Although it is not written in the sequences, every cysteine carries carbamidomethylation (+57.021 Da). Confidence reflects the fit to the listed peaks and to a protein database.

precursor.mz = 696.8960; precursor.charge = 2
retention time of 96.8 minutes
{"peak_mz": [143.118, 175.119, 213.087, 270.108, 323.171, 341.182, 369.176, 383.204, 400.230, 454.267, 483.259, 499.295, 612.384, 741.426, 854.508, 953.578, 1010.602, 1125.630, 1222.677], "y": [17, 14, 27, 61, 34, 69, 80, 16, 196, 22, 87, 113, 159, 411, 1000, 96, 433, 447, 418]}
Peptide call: GIPDGVLELVPQR (prob. 0.99)
Formula: C62H105N17O19 | Calculated mass: 1391.7773 Da | Precursor mass error: +0.1 ppm | Intensity explained: 94% | Specificity: one end was not made by the enzyme | Residues whose order the peaks leave open: G1-I2, P11-Q12
Identified fragments: [(175.119, "y1"), (400.230, "y3"), (499.295, "y4"), (612.384, "y5"), (741.426, "y6"), (854.508, "y7"), (953.578, "y8"), (1010.602, "y9"), (1125.630, "y10"), (1222.677, "y11"), (383.204, "y3-NH3"), (143.118, "a2"), (213.087, "int. PD"), (270.108, "int. PDG"), (369.176, "int. PDGV")]

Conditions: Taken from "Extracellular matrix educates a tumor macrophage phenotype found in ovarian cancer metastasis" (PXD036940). Derived from Homo sapiens. Proteolysis was carried out with trypsin. Instrument | Q Exactive.